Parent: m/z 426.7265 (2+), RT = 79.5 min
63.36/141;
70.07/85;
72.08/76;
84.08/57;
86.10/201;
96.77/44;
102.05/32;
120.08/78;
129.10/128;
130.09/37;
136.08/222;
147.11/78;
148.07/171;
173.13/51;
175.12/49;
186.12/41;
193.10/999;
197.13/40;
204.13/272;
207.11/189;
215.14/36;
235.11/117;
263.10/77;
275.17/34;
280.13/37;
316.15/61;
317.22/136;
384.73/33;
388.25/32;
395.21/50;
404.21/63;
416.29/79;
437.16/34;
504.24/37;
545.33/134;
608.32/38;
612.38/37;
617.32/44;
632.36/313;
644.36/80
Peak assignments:
* 147.11 = y1 +K
* 204.13 = y2 +G
* 317.22 = y3 +L
* 416.29 = y4 +V
* 545.33 = y5 +E
* 632.36 = y6 +S
* 437.16 = b3 +(cam)-YSE
* 129.10 = y1-H2O
* 130.09 = y1-NH3
* 186.12 = y2-H2O
* 193.10 = a1
* 280.13 = a2
* 316.15 = int. SEV
* 72.08 = V immonium
* 84.08 = K-NH3 immonium
* 86.10 = L/I immonium
* 102.05 = E immonium
* 136.08 = Y immonium
Proposed peptides:
1) (cam)-YSEVLGK (very likely, 85%)
2) none of these (long shot, 15%)
Theoretical neutral mass: 851.4389 Da
Precursor error: -0.5 ppm
Explained intensity: 66%
Backbone bonds with an ion: 6 of 6
Residues the ladder does not order: none

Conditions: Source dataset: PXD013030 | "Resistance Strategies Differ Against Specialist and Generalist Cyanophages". Digestion protease: trypsin. For these measurements the instrument was Q Exactive and fragmentation was done by HCD.